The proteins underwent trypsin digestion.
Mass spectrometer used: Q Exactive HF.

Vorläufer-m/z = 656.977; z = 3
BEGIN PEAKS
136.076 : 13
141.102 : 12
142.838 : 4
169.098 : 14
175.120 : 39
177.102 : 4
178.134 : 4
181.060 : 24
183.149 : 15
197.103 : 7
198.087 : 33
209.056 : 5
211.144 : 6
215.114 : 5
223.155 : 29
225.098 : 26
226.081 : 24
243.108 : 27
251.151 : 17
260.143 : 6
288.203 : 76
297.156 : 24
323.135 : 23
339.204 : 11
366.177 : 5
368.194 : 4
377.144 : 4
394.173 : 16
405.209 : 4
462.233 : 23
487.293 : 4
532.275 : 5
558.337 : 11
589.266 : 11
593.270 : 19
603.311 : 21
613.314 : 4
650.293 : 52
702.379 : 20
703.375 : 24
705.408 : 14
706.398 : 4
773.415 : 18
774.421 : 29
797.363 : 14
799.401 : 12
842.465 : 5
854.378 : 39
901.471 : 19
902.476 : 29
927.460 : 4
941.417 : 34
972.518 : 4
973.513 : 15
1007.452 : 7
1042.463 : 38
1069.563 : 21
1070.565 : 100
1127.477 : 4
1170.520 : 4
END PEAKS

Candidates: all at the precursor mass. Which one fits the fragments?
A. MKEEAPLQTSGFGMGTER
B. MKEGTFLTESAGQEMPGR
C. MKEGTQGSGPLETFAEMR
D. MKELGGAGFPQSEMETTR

A, peptide MKEEAPLQTSGFGMGTER.

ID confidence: confident
Identified fragments:
175.12,y1 +R
405.21,y3 +TE
462.23,y4 +G
593.27,y5 +M
650.29,y6 +G
797.36,y7 +F
854.38,y8 +G
941.42,y9 +S
1042.46,y10 +T
1170.52,y11 +Q
260.14,b2 +MK
589.27,b5 +EEA
799.40,b7 +PL
927.46,b8 +Q
339.20,internal-PLQ
Probable co-eluting peptide: QNPAQAVAEDIR, 2+, precursor 656.33. Ions: b2 243.11, y2 288.20, y4 532.28, y5 603.31, y6 702.38, y7 773.42, y8 901.47, y9 972.52, y10 1069.56